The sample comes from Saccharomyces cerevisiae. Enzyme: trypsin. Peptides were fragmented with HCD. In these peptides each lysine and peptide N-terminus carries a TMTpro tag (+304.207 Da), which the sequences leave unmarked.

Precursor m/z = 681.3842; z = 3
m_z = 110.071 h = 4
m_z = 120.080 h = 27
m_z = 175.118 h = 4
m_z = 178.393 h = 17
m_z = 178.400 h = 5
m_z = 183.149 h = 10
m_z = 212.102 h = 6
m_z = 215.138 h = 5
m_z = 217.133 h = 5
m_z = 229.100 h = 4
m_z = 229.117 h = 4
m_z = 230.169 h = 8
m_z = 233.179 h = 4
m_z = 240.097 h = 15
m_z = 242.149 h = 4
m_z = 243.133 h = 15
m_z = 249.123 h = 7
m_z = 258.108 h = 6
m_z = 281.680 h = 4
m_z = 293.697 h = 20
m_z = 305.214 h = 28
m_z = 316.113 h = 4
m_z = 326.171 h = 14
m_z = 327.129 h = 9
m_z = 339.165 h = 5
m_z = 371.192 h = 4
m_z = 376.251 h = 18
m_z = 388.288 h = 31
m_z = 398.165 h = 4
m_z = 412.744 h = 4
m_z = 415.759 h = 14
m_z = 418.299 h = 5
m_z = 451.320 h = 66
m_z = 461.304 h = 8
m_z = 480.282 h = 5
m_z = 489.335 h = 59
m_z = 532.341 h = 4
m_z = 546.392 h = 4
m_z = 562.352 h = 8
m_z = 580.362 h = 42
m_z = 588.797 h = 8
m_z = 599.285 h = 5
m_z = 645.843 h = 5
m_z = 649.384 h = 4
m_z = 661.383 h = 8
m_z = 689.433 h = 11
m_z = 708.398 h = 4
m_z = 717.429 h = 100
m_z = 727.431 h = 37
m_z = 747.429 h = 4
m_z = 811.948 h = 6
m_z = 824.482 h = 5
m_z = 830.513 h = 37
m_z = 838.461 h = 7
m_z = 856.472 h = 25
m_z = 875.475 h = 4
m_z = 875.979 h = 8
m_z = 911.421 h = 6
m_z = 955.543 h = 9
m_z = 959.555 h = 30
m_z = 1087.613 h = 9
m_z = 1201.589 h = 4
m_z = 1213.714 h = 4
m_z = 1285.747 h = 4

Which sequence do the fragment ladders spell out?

The 3+ precursor ion, m/z 681.3842, has neutral mass 2041.131 Da.

y ions, from the C-terminus, starting at water plus a proton (19.018):
y1 451.320: +432.302 = K(+304.21)
y2 580.362: +129.042 = E
y3 727.431: +147.069 = F
y4 856.472: +129.041 = E
y5 955.543: +99.071 = V
Difference between MH+ and the last y ion: 1086.60 = a gap of unknown composition

b series from the N-terminal end, starting value H+ (1.007):
b1 376.251: +375.244 = A with the terminal +304.21
b2 489.335: +113.084 = L/I
b4 717.429: +228.094 = a gap consistent with D + L/I, or E + V, or M + P, or N + N
b5 830.513: +113.084 = L/I
b6 959.555: +129.042 = E
b7 1087.613: +128.058 = Q

Together the steps give AL[228.094 Da]LEQVEFEK, with each open stretch written as its mass. I and L are not distinguished.

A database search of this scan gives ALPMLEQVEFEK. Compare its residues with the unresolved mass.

228.094 Da is PM, whose residues add up to 228.093.
Total: 2041.141 Da calculated, 2041.131 Da from the precursor.

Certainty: 0.90
Ions assigned:
  120.08 imm(F)
  215.14 int LE-CO
  229.10 int PM
  229.12 int VE
  240.10 int EQ-H2O
  243.13 int LE
  258.11 int EQ
  281.68 y(2)-H2O 2+
  305.21 tag ion
  371.19 int LEQ
  376.25 b(1)
  451.32 y(1)
  489.34 b(2)
  562.35 y(2)-H2O
  580.36 y(2)
  599.29 int PMLEQ
  689.43 a(4)
  717.43 b(4)
  727.43 y(3)
  830.51 b(5)
  838.46 y(4)-H2O
  856.47 y(4)
  955.54 y(5)
  959.56 b(6)
  1087.61 b(7)